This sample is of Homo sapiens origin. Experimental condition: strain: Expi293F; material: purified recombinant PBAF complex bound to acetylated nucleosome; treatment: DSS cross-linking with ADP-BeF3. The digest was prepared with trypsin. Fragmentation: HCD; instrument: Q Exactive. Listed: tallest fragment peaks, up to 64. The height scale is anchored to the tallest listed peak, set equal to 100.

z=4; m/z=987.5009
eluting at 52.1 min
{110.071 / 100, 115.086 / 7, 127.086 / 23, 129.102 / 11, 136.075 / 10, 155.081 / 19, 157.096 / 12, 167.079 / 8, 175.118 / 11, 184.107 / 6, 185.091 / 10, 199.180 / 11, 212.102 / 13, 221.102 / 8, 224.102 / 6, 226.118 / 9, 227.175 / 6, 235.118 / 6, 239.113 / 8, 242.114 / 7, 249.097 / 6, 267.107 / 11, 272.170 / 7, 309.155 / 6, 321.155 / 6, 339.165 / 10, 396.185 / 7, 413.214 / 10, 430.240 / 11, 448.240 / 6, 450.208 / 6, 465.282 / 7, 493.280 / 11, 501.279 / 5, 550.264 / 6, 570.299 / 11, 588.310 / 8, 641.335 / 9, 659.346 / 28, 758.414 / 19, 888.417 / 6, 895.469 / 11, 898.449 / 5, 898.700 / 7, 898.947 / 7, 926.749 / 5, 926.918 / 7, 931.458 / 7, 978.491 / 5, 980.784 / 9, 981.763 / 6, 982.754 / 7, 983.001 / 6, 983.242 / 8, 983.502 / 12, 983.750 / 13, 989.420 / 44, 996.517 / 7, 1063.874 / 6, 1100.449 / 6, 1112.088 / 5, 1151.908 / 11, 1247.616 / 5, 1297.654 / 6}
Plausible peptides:
  LIEHPSSSHQ(-nh3)MLSEIRPQAIEQVQTQTHVASAPASR	0.20
  LIEHPSSSHQMLSEIRPQAIEQ(-nh3)VQTQTHVASAPASR	0.05
  LIEHPSSSHQMLSEIRPQ(-nh3)AIEQVQTQTHVASAPASR	0.05
The site of the modification is ambiguous.
Neutral mass: 3945.974 Da
Annotation (first sequence):
110.071: immonium H
659.346: y7
758.414: y8
983.750: parent-NH3++++ M+2
157.096: internal PS-CO
983.502: parent-NH3++++ M+1
175.118: y1
267.107: internal EH
199.180: a2
570.299: y6-H2O
493.280: b4
895.469: y9
430.240: y4
413.214: y4-NH3
185.091: internal PS
226.118: internal PQ
641.335: y7-H2O
239.113: internal TH
221.102: internal HQ(-nh3)-CO
588.310: y6
983.242: parent-NH3++++
898.700: y33++++
898.947: y33++++ M+1
465.282: a4
996.517: y10
448.240: y9++
235.118: internal HP
1063.874: b28+++
550.264: b10++
1297.654: b23++
249.097: internal HQ(-nh3)
983.001: parent-H2O++++
227.175: b2
501.279: y5